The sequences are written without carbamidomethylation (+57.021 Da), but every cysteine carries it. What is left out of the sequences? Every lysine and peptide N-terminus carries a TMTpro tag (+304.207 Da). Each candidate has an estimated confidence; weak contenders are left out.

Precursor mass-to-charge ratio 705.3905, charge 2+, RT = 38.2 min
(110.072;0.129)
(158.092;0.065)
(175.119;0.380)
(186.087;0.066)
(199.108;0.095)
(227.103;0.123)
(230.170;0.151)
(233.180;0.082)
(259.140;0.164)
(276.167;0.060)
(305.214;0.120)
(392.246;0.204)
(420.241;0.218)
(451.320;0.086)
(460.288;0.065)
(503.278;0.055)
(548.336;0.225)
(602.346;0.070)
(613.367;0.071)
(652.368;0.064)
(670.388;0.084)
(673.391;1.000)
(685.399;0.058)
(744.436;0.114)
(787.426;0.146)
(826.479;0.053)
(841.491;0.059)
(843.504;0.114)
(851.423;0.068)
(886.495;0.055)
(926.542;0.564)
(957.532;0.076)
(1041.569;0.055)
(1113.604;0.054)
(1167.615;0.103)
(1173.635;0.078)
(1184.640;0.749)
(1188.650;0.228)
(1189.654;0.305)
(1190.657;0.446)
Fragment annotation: 673.391: parent-CH4SO++ | 926.542: y9-CH4SO | 175.119: y1 | 420.241: b1 | 392.246: a1 | 259.140: y2-NH3 | 787.426: b5-CH4SO | 305.214: cleaved tag | 744.436: y7 | 843.504: y8 | 670.388: y6-NH3 | 957.532: b7-CH4SO | 602.346: b3-CH4SO | 851.423: b5 | 460.288: y4 | 158.092: y1-NH3 | 276.167: y2 | 503.278: b2-CH4SO | 886.495: b6-CH4SO | 826.479: y8-NH3
Peptide call: DM[Oxidation]VGQVAITR
Confidence: 99%
Modified residues: oxidation on M2 | Calculated monoisotopic mass: 1408.7669 Da | Share of listed intensity explained: 53% | Bond coverage: 7 of 9 | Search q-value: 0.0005 | From protein: 2-oxoglutarate dehydrogenase complex component E1 (OGDH, Q02218) | Protein positions: 920-929 | Species: Homo sapiens | Neutral mass: 1408.766 Da | Stretches of unproven order: G4-Q5, A7-I8

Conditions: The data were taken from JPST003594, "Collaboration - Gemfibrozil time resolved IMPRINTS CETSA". Sampled organism(s): Homo sapiens. Sample details: strain: PC3; fraction: 8. Proteolysis: trypsin. Peptides were fragmented with HCD and the spectra were recorded on Q Exactive.